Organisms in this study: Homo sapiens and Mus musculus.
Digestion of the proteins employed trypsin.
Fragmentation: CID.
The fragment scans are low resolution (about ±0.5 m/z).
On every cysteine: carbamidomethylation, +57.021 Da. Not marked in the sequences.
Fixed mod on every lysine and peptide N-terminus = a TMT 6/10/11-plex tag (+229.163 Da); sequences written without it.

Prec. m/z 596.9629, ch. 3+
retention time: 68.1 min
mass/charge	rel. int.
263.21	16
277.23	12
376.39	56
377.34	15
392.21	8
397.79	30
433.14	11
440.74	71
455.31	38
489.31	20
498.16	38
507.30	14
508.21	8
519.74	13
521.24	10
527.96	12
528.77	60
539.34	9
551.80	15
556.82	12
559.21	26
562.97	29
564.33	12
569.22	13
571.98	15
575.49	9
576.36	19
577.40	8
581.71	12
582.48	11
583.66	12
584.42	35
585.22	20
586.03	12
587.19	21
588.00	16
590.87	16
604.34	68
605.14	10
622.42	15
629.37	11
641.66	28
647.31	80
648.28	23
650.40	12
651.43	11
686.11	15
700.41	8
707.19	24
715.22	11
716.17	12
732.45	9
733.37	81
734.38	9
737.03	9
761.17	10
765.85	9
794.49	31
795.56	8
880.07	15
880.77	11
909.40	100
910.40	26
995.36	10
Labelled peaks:
376.39  y1 +K
507.30  y2 +M
604.34  y3 +N(-17.03)
733.37  y4 +E
440.74  y5++ +F
498.16  y6++ +D
571.98  y7++ +F
576.36  b4
647.31  b5 +A
794.49  b6 +F
397.79  b6++
909.40  b7 +D
455.31  b7++
528.77  b8++ +F
629.37  b5-H2O
584.42  b9-H2O++
377.34  y1 isotope
577.40  b4 isotope
648.28  b5 isotope
734.38  y4 isotope
795.56  b6 isotope
910.40  b7 isotope
Proposed sequence: MAGSAFDFEN(-17.03)MK - 0.75
Measured neutral mass: 1787.867 Da